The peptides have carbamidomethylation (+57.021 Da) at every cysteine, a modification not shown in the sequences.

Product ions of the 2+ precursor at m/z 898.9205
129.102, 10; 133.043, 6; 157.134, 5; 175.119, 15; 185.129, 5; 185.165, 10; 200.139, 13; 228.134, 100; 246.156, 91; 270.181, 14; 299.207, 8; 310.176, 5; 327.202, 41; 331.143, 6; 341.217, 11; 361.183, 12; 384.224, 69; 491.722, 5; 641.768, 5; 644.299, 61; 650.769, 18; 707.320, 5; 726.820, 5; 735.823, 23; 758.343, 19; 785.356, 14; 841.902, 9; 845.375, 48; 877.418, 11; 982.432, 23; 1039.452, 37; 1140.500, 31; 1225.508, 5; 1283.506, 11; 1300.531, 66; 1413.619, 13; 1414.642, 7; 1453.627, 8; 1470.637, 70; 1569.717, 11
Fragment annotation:
  228.134 b2
  246.156 y2
  1470.637 y14
  384.224 b4
  1300.531 y12
  644.299 y6
  845.375 y8
  327.202 b3
  1039.452 y10
  1140.500 y11
  982.432 y9
  735.823 y14(2+)
  758.343 y7
  650.769 y12(2+)
  175.119 y1
  270.181 internal LVG
  785.356 y15(2+)
  1413.619 y13
  200.139 a2
  361.183 y3
  1569.717 y15
  1283.506 y12-17
  841.902 y16(2+)
  299.207 a3
  133.043 imm C(cam)
  331.143 internal GIC
  641.768 y12-18(2+)
  491.722 y9(2+)
  726.820 y14-18(2+)
Top hit: [Carbamyl]-ALVGICTGHSNPGEDAR
Assignment confidence: 99%
Modified residues: carbamylation on the N-terminus; Chemical formula: C72H117N25O27S; Monoisotopic mass: 1795.8271 Da; Mass error: -0.4 ppm; Explained intensity: 91%; Backbone bonds with an ion: 14 of 16; Protein's organism: Homo sapiens; Precursor neutral mass: 1795.826 Da

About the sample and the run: The sample originates from Homo sapiens. Conditions of this sample: clinical group: histologically normal; time: adult; material: monocytes; extract: basic reversed-phase peptide fractionation; method: basic reversed-phase fractionation, LTQ Orbitrap Elite; fraction: 07. Digest: trypsin. Method used for fragmentation: HCD.